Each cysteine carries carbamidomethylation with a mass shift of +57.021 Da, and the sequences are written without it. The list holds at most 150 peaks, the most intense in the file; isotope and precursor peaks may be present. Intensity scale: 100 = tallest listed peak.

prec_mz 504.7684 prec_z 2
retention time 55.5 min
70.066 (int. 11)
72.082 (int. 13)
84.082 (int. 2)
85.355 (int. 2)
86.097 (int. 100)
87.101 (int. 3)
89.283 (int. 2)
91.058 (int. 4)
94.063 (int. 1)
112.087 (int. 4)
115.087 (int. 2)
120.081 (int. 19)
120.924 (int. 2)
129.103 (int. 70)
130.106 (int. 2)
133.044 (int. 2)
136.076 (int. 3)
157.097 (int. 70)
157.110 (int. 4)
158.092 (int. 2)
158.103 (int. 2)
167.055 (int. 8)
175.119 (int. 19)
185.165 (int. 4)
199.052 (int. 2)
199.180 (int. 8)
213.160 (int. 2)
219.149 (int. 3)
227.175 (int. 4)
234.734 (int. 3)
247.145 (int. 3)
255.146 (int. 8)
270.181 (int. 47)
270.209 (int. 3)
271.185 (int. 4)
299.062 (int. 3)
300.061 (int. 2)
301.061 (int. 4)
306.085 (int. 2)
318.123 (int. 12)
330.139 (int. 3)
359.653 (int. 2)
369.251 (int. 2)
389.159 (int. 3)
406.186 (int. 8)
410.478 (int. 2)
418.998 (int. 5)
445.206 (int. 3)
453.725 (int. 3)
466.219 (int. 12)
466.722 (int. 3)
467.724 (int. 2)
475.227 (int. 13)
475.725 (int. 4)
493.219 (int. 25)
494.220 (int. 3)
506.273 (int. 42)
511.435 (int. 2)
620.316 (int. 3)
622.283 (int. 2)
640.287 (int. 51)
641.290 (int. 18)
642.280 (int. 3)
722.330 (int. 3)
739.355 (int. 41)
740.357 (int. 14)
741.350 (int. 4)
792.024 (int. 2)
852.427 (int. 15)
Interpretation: (+43.01)-IIVFSACR, firm
PTMs: carbamylation on the N-terminus; Formula: C44H73N13O12S; Calculated mass: 1007.5222 Da; Precursor error: +0.0 ppm; Explained intensity: 74%; Bond coverage: 6 of 7; From protein: Rho GTPase-activating protein 1 (ARHGAP1, Q07960); Organism: Homo sapiens; Order not fixed by the main ion series: A6-C7
Matched peaks:
mz,ion
175.119,y1
406.186,y3
493.219,y4
640.287,y5
739.355,y6
157.097,b1
270.181,b2
369.251,b3
157.110,y1-H2O
158.092,y1-NH3
318.123,y2-NH3
389.159,y3-NH3
622.283,y5-H2O
722.330,y6-NH3
129.103,a1
185.165,int. IV-CO
213.160,int. IV
219.149,int. VF-CO
247.145,int. VF
72.082,imm(V)
86.097,imm(L/I)
112.087,imm(R-NH3)
120.081,imm(F)
133.044,imm(C(cam))
87.101,imm(L/I) isotope
130.106,a1 isotope
158.103,b1 isotope
271.185,b2 isotope
494.220,y4 isotope
641.290,y5 isotope
740.357,y6 isotope

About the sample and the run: Sample organism: Homo sapiens. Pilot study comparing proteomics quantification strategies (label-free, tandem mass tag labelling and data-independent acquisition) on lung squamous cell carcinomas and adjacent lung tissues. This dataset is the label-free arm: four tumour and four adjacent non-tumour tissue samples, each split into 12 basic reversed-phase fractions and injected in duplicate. The sample: material: lung tissue; clinical group: lung squamous cell carcinoma tumor; method: label-free LC-MS/MS, Q Exactive, basic reversed-phase fractionation; fraction: bRPLC fraction 07. Proteolysis: trypsin. Ion dissociation was performed by HCD.